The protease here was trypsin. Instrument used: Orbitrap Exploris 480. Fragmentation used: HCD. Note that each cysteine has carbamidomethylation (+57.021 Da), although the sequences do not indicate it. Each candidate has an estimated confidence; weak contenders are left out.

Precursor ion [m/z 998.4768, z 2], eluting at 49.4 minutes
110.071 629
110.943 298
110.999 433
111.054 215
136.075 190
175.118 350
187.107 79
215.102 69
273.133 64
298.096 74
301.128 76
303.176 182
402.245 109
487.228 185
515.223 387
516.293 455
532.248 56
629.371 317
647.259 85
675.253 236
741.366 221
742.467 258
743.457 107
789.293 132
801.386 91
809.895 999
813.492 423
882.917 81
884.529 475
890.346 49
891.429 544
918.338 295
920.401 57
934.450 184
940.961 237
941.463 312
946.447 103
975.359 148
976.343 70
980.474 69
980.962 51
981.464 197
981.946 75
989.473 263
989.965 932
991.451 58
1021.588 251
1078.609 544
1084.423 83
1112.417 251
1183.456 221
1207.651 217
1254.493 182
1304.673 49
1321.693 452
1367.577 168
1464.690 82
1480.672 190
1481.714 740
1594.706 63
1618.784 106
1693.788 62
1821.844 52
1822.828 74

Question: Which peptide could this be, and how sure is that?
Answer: {"DVYHCNEGHAALINVQR": "confident"}

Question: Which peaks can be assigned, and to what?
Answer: 809.90: y14 2+; 989.97: p-NH3 2+; 1481.71: y13; 110.07: imm. H; 891.43: y15 2+; 1078.61: y10; 884.53: y8; 516.29: y4; 1321.69: y12; 813.49: y7; 515.22: b4; 175.12: y1; 629.37: y5; 941.46: y16 2+ 13C; 918.34: b7; 989.47: p-H2O 2+; 1021.59: y9; 1112.42: b9; 940.96: y16 2+; 675.25: b5; 741.37: y13 2+; 1183.46: b10; 1207.65: y11; 136.08: imm. Y; 1480.67: b13; 487.23: a4; 1254.49: b11; 303.18: y2; 1367.58: b12; 975.36: b8; 789.29: b6; 402.25: y3; 1618.78: y14; 801.39: y14-NH3 2+; 647.26: a5; 1084.42: a9; 1464.69: y13-NH3; 882.92: y15-NH3 2+; 187.11: a2; 301.13: int(YH); 298.10: int(HC); 215.10: b2; 273.13: int(YH-CO); 1594.71: b14; 1821.84: b16; 890.35: a7; 1304.67: y12-NH3

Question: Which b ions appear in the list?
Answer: b2, b4, b5, b6, b7, b8, b9, b10, b11, b12, b13, b14 and b16.

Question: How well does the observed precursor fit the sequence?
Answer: Calc. m/z 998.4763, error +0.5 ppm.

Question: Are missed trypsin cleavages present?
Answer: No missed cleavages.

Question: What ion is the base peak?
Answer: That's y14 2+ at m/z 809.895, in other words the last 14 residues (HCNEGHAALINVQR), charge 2+.